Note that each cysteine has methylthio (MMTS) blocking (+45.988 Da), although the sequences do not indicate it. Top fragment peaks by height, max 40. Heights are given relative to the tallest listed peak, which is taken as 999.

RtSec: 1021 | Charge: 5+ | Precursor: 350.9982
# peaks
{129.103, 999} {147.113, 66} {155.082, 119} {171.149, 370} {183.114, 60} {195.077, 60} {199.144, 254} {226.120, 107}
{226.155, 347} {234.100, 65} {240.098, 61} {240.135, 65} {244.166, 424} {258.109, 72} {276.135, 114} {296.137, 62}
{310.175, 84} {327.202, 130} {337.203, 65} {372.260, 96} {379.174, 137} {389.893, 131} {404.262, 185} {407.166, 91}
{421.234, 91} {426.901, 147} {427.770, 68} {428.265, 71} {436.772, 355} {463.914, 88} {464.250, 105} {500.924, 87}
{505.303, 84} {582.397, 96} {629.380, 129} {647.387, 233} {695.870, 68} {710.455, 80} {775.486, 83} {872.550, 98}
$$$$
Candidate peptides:
* VVQEQGTHPKFQKPK (prob. 0.99)
Modifications: none
Chemical formula: C79H127N23O22
Monoisotopic mass: 1749.9526 Da
Error: +1.1 ppm
Share of listed intensity explained: 70%
Bond coverage: 10 of 14
Source protein: Myosin-9 (Myh9, Q8VDD5)
Protein positions: 546-560
Protein's organism: Mus musculus
Observed mass: 1749.955 Da
Order not fixed by the main ion series: E4-Q5, G6-T7, F11-Q12
Ion assignments: y1-H2O+ 129.10; y2+ 244.17; a2+ 171.15; y7++ 436.77; y2-H2O+ 226.16; b2+ 199.14; y5+ 647.39; y10+++ 389.89; b3+ 327.20; int(PKFQK) 629.38; int(FQ) 276.14; y3+ 372.26; y8++ 505.30; b3-NH3+ 310.18; y6+ 775.49; int(QE) 258.11; y7-NH3++ 428.27; y1+ 147.11; y8+++ 337.20; int(GTH) 296.14; int(QE-H2O) 240.10

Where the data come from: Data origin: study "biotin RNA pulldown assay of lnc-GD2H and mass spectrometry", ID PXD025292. Organism of origin: Mus musculus. Sample conditions: strain: C2C12; material: myoblast cell protein extract; treatment: biotinylated lnc-GD2H RNA pulldown; extract: streptavidin RNA pulldown, excised gel band. The sample was digested using trypsin. Data were collected on Q Exactive.